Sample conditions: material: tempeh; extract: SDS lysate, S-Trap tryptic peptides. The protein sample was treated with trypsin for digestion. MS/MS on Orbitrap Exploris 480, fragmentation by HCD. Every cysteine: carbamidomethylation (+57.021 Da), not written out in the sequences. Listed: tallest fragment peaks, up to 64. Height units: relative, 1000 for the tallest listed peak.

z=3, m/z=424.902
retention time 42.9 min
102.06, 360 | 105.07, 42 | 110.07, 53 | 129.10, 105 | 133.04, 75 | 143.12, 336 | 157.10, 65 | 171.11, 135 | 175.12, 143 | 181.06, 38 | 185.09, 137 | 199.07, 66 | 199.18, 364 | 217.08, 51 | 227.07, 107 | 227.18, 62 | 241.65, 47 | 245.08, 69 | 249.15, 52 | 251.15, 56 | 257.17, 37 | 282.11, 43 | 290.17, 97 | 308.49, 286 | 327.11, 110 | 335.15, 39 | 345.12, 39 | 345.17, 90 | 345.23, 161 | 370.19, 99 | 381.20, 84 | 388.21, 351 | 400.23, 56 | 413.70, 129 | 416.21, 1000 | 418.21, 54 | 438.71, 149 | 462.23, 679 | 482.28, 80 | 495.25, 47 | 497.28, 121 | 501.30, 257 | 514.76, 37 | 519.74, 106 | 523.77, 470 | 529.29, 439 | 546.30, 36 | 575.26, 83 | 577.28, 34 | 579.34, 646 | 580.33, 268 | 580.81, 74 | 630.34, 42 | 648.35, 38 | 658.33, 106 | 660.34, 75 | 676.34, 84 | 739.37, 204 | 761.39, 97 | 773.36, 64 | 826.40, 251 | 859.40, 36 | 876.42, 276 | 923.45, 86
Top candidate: IIGIDTNENKR
Reliability: 0.99
Formula: C53H93N17O19
Explained intensity: 23%
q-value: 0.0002
Precursor neutral mass: 1271.684 Da
Order not shown by the fragments: E8-K10
Explained peaks:
102.06 immonium E
175.12 y1
199.18 a2
227.18 b2
381.20 y6 2+
400.23 y3-NH3
438.71 y7 2+
495.25 y8 2+
514.76 y9-H2O 2+
523.77 y9 2+
546.30 y4
660.34 y5
761.39 y6
859.40 y7-NH3
876.42 y7
Likely interfering peptide: RGMAIEDPSCPHGIR [z=4] - b3 345.17, y3 345.23, b4 416.21, y4 482.28, b5 529.29, y5 579.34, b6 658.33, y6 739.37, b7 773.36, y7 826.40, y8 923.45